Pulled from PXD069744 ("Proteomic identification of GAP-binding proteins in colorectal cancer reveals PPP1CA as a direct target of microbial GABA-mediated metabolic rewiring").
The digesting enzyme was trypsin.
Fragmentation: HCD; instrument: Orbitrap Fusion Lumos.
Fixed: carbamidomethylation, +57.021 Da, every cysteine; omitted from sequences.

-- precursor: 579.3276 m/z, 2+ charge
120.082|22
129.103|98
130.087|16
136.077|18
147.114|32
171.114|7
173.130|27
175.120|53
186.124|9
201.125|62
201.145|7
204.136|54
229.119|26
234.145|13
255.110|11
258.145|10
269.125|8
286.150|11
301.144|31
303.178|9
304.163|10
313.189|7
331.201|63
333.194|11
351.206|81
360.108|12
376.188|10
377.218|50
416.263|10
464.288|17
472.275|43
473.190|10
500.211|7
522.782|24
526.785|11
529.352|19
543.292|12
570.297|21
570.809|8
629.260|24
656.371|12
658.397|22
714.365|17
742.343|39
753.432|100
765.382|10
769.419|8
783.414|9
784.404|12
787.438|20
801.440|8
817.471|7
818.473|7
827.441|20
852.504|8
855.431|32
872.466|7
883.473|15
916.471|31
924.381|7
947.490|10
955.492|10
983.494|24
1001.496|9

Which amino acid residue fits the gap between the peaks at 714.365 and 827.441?
The distance between the peaks is 113.076, which fits the residue mass of leucine or isoleucine (L/I), 113.084.

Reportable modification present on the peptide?
No modification to report.

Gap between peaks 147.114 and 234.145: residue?
Measured gap 87.031 versus residue mass 87.032: a match to serine (S).

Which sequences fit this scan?
1) LKDEDLLPSK	confident, 99%

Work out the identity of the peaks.
ion	m/z
y1-H2O	129.10
y3	331.20
y1	147.11
y8	916.47
b5++	301.14
y9++	522.78
b7	827.44
b6	714.37
y1-NH3	130.09
y2	234.15
y7-NH3	784.40
internal-DEDL	473.19
y7-H2O	783.41
y7	801.44
precursor-NH3++	570.81
y3-H2O	313.19

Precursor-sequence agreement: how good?
Expected m/z 579.3243; deviation +5.8 ppm.

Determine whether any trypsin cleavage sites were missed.
1, after K2.

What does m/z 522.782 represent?
What appears at m/z 522.782 is y9++, namely the last 9 residues (KDEDLLPSK), charge 2+.

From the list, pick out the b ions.
b5, b6 and b7.